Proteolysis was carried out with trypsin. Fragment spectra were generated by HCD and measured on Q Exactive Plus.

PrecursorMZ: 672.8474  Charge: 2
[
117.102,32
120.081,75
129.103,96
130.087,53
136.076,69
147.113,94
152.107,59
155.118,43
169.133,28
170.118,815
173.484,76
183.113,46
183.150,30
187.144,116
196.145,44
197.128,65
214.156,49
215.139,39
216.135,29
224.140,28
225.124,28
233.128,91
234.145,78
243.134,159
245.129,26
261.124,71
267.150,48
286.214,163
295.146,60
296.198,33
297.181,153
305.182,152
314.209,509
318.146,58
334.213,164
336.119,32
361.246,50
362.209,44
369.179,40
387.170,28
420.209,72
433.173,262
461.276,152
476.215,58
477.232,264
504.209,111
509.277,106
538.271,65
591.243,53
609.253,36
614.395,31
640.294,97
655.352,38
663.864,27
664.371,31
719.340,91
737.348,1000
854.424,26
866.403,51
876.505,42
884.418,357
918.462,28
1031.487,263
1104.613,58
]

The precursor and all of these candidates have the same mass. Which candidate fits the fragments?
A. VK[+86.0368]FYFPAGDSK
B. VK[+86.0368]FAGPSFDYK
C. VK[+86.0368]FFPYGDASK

Option: C; peptide: VK[+86.0368]FFPYGDASK. The counts of b and y ions that match are 7 for A, 5 for B and 12 for C.

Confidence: fairly high, 90%
What each peak is: 147.11 y1 | 234.15 y2 | 305.18 y3 | 420.21 y4 | 477.23 y5 | 640.29 y6 | 737.35 y7 | 369.18 y7++ | 884.42 y8 | 1031.49 y9 | 314.21 b2 | 461.28 b3 | 129.10 y1-H2O | 130.09 y1-NH3 | 216.14 y2-H2O | 719.34 y7-H2O | 866.40 y8-H2O | 296.20 b2-H2O | 297.18 b2-NH3 | 286.21 a2 | 233.13 int(PY-CO) | 245.13 int(FP) | 261.12 int(PY) | 267.15 int(FF-CO) | 295.15 int(FF) | 318.15 int(PYG) | 334.21 int(K[+86.0368]F-CO) | 336.12 int(YGD) | 362.21 int(K[+86.0368]F) | 433.17 int(PYGD) | 504.21 int(PYGDA) | 509.28 int(K[+86.0368]FF) | 591.24 int(PYGDAS) | 120.08 imm(F) | 136.08 imm(Y)